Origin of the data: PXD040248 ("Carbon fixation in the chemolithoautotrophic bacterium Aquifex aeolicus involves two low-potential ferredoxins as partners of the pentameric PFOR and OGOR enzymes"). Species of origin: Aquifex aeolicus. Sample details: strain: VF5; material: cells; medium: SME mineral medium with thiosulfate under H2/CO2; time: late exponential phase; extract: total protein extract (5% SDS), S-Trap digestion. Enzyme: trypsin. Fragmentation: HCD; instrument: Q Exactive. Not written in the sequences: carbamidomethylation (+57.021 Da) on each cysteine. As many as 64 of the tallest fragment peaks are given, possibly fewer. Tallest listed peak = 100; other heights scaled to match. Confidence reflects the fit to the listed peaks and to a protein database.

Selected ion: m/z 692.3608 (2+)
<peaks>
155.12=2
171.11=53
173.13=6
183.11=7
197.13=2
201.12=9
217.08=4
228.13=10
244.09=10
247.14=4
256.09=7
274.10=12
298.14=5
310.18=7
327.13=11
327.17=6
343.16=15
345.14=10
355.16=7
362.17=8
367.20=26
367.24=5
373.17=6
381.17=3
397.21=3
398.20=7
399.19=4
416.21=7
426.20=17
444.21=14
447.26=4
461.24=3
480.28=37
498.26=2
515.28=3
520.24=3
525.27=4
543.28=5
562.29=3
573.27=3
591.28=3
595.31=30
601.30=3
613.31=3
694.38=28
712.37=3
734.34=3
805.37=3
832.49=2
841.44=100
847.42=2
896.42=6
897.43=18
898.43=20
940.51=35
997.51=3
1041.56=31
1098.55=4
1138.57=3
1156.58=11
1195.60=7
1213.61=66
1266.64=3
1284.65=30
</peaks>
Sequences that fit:
1) VAGDTVFVDIGYK (0.99)
Modified residues: none
Calculated mass: 1382.7082 Da
Precursor error: -0.8 ppm
Share of listed intensity explained: 82%
Bonds covered: 11 of 12
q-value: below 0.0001
Organism: Aquifex aeolicus
Precursor neutral mass: 1382.707 Da
Ion assignments: [(310.18, "y2+"), (367.20, "y3+"), (480.28, "y4+"), (595.31, "y5+"), (694.38, "y6+"), (841.44, "y7+"), (940.51, "y8+"), (1041.56, "y9+"), (1156.58, "y10+"), (1213.61, "y11+"), (1284.65, "y12+"), (171.11, "b2+"), (228.13, "b3+"), (343.16, "b4+"), (444.21, "b5+"), (543.28, "b6+"), (1138.57, "y10-H2O+"), (1195.60, "y11-H2O+"), (1266.64, "y12-H2O+"), (426.20, "b5-H2O+"), (525.27, "b6-H2O+"), (416.21, "a5+"), (515.28, "a6+"), (173.13, "internal TV-CO"), (183.11, "internal TV-H2O"), (201.12, "internal TV"), (217.08, "internal DT"), (244.09, "internal AGD"), (247.14, "internal VF"), (256.09, "internal GDT-H2O"), (274.10, "internal GDT"), (345.14, "internal AGDT"), (362.17, "internal FVD"), (373.17, "internal GDTV"), (447.26, "internal TVFV"), (461.24, "internal VFVD")]